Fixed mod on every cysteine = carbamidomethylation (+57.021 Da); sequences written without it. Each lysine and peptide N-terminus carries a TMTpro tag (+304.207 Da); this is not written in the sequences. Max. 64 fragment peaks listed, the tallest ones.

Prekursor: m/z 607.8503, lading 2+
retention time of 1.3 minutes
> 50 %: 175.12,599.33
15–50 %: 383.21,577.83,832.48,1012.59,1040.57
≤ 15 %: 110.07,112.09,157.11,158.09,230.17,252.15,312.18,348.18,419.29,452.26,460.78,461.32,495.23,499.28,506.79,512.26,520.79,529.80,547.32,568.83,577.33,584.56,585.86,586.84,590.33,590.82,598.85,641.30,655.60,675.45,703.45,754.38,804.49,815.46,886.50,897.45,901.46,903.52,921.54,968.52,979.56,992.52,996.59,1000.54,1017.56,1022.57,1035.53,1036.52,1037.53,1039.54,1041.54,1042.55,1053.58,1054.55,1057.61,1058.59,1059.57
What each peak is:
- 599.33: precursor-NH3 2+
- 175.12: y(1)
- 1040.57: b(6)
- 383.21: y(3)
- 832.48: b(4)
- 512.26: y(4)
- 110.07: H immonium
- 903.52: b(5)
- 703.45: b(3)
- 520.79: b(6) 2+
- 461.32: b(1)
- 158.09: y(1)-NH3
- 157.11: y(1)-H2O
- 675.45: a(3)
- 312.18: y(2)
- 754.38: y(6)
- 598.85: precursor-H2O 2+
- 1022.57: b(6)-H2O
- 112.09: R-NH3 immonium
- 886.50: b(5)-NH3
- 804.49: a(4)
- 815.46: b(4)-NH3
- 495.23: y(4)-NH3
- 641.30: y(5)
- 452.26: b(5) 2+
First choice: RLEEAHR (prob. 99%)
PTMs: only the fixed ones
Formula: C45[13C]7H88N16[15N]2O15
Mass error: +0.7 ppm
Matched intensity: 59%
Backbone bonds with an ion: 6 of 6
Source protein: Spectrin beta chain, non-erythrocytic 1 (SPTBN1, Q01082)
Protein positions: 1587-1593
Residues whose order the peaks leave open: none

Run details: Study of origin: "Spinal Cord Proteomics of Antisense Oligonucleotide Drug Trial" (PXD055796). Sample: Homo sapiens. Conditions of this sample: run type: fraction series; material: spinal cord tissue; extract: high-pH reversed-phase peptide fraction; fraction: 49. The proteins underwent trypsin digestion. MS/MS on Orbitrap Astral, fragmentation by HCD.